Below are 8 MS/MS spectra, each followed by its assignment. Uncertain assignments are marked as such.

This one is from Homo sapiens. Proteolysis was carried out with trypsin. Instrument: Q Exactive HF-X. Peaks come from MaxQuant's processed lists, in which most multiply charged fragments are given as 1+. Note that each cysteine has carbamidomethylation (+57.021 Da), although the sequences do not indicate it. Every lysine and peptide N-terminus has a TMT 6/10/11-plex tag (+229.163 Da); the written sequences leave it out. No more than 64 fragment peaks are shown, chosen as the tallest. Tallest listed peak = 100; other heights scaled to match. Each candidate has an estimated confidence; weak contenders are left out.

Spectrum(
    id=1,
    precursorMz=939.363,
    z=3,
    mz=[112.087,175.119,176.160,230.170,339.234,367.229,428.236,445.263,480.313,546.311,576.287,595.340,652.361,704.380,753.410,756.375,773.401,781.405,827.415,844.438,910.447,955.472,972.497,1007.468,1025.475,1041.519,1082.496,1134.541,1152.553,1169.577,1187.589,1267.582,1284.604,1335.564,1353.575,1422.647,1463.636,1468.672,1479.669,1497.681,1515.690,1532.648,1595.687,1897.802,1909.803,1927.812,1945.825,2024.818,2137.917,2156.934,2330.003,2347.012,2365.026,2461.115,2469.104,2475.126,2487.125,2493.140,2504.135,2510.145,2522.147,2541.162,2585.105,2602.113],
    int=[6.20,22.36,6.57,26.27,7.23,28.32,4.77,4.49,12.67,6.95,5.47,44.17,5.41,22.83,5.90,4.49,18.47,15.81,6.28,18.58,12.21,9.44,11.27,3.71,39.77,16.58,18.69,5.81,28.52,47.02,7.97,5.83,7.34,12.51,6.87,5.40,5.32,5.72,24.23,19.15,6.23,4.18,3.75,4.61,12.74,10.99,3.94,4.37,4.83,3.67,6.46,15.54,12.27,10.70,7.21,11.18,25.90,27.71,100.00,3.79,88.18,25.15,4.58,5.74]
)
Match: HLDGEEDGS(ph)S(ph)DQSQAS(ph)GTTGGRR
Certainty: very low, 35%
Alternative assignments: HLDGEEDGSS(ph)DQS(ph)QAS(ph)GTTGGRR [very low, 30%]; HLDGEEDGS(ph)SDQS(ph)QAS(ph)GTTGGRR [very low, 25%]
Peak identities for the leading candidate:
m/z 175.119: y1
m/z 445.263: y4
m/z 546.311: y5
m/z 704.380: y7
m/z 367.229: b1
m/z 480.313: b2
m/z 595.340: b3
m/z 652.361: b4
m/z 781.405: b5
m/z 910.447: b6
m/z 1025.475: b7
m/z 1082.496: b8
m/z 428.236: y4-17
m/z 773.401: y8-98
m/z 844.438: y9-98
m/z 972.497: y10-98
m/z 1187.589: y12-98
m/z 1007.468: b7-18
m/z 339.234: a1
m/z 753.410: a5
m/z 112.087: R-17 immonium
m/z 230.170: intact tag

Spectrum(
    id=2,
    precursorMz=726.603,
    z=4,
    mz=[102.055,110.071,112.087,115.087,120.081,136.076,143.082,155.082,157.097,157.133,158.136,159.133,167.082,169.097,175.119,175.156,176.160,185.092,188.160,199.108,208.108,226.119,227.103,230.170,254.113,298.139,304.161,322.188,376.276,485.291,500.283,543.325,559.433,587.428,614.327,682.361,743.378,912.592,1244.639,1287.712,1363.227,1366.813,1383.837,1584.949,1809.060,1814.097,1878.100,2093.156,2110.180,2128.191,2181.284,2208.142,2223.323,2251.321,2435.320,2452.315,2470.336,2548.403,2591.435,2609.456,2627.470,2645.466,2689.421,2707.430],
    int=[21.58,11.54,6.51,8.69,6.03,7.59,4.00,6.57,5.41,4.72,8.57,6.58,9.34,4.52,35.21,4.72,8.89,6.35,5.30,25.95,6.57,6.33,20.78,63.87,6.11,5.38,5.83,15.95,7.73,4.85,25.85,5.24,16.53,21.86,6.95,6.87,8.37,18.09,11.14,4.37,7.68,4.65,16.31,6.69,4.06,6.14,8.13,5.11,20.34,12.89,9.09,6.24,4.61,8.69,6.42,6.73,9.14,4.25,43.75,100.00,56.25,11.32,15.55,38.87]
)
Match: KPIDSLRDSRSLS(ph)Y(ph)S(ph)PVER
Certainty: very low, 10%
Alternative assignments: KPIDSLRDSRS(ph)LSY(ph)S(ph)PVER [very low, 10%]; KPIDSLRDS(ph)RSLSY(ph)S(ph)PVER [very low, 10%]; KPIDSLRDS(ph)RSLS(ph)YS(ph)PVER [very low, 10%]
Peak identities for the leading candidate:
m/z 175.119: y1
m/z 304.161: y2
m/z 500.283: y4
m/z 587.428: b1
m/z 912.592: b4
m/z 1383.837: b8
m/z 1366.813: b8-17
m/z 1809.060: b12-18
m/z 559.433: a1
m/z 102.055: E immonium
m/z 112.087: R-17 immonium
m/z 136.076: Y immonium
m/z 230.170: intact tag

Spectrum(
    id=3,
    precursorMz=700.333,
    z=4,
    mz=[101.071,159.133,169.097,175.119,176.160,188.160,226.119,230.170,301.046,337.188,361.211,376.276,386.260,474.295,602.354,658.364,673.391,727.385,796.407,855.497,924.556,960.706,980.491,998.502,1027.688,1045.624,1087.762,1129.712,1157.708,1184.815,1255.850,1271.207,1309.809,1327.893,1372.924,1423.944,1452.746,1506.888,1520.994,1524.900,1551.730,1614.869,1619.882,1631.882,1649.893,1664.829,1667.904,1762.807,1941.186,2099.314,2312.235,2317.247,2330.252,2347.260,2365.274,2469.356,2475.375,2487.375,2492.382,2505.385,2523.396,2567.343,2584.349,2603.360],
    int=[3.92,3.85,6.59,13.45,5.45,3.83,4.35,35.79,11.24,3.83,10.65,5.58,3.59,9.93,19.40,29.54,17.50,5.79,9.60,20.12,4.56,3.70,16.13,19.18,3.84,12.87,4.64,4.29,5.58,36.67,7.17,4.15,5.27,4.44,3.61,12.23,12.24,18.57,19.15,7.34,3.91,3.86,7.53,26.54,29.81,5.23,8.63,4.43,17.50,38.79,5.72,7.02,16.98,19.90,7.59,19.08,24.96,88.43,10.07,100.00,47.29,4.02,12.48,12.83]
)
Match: MLQAIS(ph)PKQS(ph)PSSS(ph)PTRER
Certainty: medium, 70%
Alternative assignments: MLQAIS(ph)PKQSPSS(ph)S(ph)PTRER [very low, 10%]; MLQAIS(ph)PKQSPS(ph)SS(ph)PTRER [very low, 5%]
Peak identities for the leading candidate:
m/z 175.119: y1
m/z 658.364: y5
m/z 361.211: b1
m/z 474.295: b2
m/z 602.354: b3
m/z 673.391: b4
m/z 727.385: y6-98
m/z 998.502: y9-98
m/z 855.497: b6-98
m/z 1309.809: b8-98
m/z 101.071: Q immonium
m/z 230.170: intact tag

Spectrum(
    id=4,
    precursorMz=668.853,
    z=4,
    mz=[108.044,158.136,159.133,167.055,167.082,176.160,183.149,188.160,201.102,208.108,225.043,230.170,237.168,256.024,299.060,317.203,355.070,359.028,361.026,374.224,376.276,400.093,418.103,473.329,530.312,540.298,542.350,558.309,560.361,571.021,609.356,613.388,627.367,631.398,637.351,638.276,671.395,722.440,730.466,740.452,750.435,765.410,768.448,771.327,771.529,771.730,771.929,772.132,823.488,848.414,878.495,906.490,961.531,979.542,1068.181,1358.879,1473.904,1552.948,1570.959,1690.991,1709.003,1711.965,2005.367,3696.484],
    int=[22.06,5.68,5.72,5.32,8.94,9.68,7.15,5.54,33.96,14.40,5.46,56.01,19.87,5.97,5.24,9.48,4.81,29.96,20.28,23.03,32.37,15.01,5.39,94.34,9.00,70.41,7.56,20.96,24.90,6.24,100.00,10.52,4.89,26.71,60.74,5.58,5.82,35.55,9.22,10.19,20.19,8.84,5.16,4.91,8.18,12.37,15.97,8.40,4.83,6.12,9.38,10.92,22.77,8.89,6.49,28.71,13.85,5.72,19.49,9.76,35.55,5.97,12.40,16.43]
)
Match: SGPSPLS(ph)S(ph)PN(deam)GKLTVASPK
Certainty: fairly high, 90%
Peak identities:
m/z 376.276: y1
m/z 473.329: y2
m/z 237.168: y2^2
m/z 560.361: y3
m/z 631.398: y4
m/z 730.466: y5
m/z 1358.879: y9
m/z 1473.904: y10
m/z 1570.959: y11
m/z 317.203: b1
m/z 374.224: b2
m/z 558.309: b4
m/z 768.448: b6
m/z 542.350: y3-18
m/z 613.388: y4-18
m/z 1552.948: y11-18
m/z 540.298: b4-18
m/z 637.351: b5-18
m/z 750.435: b6-18
m/z 530.312: a4
m/z 740.452: a6
m/z 627.367: internal-PN(deam)GK
m/z 230.170: intact tag

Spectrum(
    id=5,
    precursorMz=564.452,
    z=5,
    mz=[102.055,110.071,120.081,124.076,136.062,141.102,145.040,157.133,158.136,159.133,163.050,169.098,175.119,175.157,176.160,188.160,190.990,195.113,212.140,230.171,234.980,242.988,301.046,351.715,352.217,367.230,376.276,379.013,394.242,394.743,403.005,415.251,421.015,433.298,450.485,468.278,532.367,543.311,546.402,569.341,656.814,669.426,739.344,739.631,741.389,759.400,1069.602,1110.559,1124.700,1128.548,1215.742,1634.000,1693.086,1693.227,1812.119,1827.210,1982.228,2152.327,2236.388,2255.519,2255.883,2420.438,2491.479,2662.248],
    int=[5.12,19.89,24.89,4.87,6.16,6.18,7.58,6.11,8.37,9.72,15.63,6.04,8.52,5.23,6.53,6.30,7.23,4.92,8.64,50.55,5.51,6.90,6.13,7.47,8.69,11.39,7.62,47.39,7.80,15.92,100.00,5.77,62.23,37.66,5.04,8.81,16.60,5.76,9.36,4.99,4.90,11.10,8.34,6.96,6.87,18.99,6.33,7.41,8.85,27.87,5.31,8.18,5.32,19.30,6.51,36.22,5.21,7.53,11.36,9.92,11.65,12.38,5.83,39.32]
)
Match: HTFSGVAS(ph)VES(ph)S(ph)SGEAFHVGK
Certainty: very low, 30%
Alternative assignments: HTFSGVAS(ph)VES(ph)SS(ph)GEAFHVGK [very low, 20%]; HTFSGVAS(ph)VESS(ph)S(ph)GEAFHVGK [very low, 15%]; HTFSGVASVES(ph)S(ph)S(ph)GEAFHVGK [very low, 15%]
Peak identities for the leading candidate:
m/z 376.276: y1
m/z 433.298: y2
m/z 532.367: y3
m/z 669.426: y4
m/z 367.230: b1
m/z 468.278: b2
m/z 759.400: b5
m/z 741.389: b5-18
m/z 102.055: E immonium
m/z 110.071: H immonium
m/z 120.081: F immonium
m/z 230.171: intact tag

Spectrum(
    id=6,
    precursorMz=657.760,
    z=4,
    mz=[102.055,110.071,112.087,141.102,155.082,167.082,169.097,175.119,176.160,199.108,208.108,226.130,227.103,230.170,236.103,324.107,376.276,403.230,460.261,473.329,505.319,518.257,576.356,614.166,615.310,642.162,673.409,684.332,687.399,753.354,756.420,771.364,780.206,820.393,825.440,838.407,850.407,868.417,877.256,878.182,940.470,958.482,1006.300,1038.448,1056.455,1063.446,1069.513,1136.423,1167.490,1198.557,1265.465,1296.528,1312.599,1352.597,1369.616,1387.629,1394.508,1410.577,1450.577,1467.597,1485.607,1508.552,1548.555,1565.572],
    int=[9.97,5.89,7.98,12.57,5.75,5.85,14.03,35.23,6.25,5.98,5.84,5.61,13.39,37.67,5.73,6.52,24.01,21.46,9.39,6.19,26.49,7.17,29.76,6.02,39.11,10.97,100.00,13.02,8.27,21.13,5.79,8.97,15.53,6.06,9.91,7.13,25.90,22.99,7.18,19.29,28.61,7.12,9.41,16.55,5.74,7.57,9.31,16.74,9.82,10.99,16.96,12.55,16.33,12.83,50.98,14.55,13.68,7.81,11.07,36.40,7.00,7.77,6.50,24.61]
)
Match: TEARS(ph)S(ph)DEENGPPSS(ph)PDLDR
Certainty: fairly high, 95%
Peak identities:
m/z 175.119: y1
m/z 403.230: y3
m/z 518.257: y4
m/z 615.310: y5
m/z 1063.446: y9
m/z 460.261: b2
m/z 687.399: b4
m/z 1136.423: b7
m/z 1265.465: b8
m/z 1394.508: b9
m/z 1508.552: b10
m/z 1565.572: b11
m/z 684.332: y6-98
m/z 771.364: y7-98
m/z 868.417: y8-98
m/z 756.420: b5-98
m/z 1038.448: b7-98
m/z 1167.490: b8-98
m/z 1296.528: b9-98
m/z 1410.577: b10-98
m/z 1467.597: b11-98
m/z 1548.555: b11-17
m/z 102.055: E immonium
m/z 112.087: R-17 immonium
m/z 230.170: intact tag

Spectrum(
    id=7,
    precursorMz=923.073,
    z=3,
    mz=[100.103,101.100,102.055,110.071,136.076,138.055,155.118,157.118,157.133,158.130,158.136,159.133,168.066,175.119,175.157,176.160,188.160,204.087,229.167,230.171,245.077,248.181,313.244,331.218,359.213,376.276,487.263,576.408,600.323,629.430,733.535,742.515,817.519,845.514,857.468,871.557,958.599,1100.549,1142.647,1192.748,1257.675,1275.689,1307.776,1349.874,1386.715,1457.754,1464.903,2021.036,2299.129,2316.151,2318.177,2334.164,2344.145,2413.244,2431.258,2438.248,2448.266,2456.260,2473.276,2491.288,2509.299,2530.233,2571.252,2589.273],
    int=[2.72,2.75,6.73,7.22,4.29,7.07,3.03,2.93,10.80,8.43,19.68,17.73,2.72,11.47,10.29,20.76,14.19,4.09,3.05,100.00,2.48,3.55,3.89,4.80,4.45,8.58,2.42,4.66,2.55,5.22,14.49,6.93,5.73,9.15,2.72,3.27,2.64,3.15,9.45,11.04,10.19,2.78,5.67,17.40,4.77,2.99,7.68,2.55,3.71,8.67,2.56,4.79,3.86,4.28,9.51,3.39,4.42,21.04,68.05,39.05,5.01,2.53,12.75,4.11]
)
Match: TAS(ph)ETRS(ph)EGS(ph)EYEEIPKR
Certainty: very low, 25%
Alternative assignments: TASET(ph)RS(ph)EGS(ph)EYEEIPKR [very low, 15%]; TAS(ph)ETRS(ph)EGSEY(ph)EEIPKR [very low, 10%]; TASETRS(ph)EGS(ph)EY(ph)EEIPKR [very low, 10%]
Peak identities for the leading candidate:
m/z 175.119: y1
m/z 629.430: y3
m/z 742.515: y4
m/z 871.557: y5
m/z 331.218: b1
m/z 1275.689: y8-17
m/z 600.323: b4-98
m/z 857.468: b6-98
m/z 102.055: E immonium
m/z 136.076: Y immonium
m/z 230.171: intact tag

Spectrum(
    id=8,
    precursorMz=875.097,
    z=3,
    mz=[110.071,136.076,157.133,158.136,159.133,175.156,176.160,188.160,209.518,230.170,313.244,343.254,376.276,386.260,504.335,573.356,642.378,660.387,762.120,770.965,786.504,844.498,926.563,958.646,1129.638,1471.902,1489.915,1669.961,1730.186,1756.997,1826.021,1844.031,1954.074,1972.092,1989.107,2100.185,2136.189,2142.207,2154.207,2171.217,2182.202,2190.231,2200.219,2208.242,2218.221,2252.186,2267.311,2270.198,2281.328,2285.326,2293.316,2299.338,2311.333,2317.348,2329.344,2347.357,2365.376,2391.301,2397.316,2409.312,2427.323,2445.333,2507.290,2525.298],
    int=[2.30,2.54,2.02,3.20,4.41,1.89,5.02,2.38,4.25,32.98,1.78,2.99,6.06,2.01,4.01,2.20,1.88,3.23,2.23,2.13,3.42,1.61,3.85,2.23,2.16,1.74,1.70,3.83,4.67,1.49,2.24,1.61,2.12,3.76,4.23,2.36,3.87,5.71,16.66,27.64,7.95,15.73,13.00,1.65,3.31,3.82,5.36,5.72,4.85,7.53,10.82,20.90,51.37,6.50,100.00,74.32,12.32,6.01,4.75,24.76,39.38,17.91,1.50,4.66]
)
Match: LSSLRAS(ph)TSKS(ph)ESS(ph)QK
Certainty: very low, 20%
Alternative assignments: LSSLRASTS(ph)KS(ph)ESS(ph)QK [very low, 15%]; LSSLRAST(ph)SKS(ph)ESS(ph)QK [very low, 10%]; LSSLRASTSKS(ph)ES(ph)S(ph)QK [very low, 5%]
Peak identities for the leading candidate:
m/z 376.276: y1
m/z 504.335: y2
m/z 343.254: b1
m/z 786.504: b5
m/z 573.356: y3-98
m/z 660.387: y4-98
m/z 926.563: b7-98
m/z 1471.902: b10-98
m/z 230.170: intact tag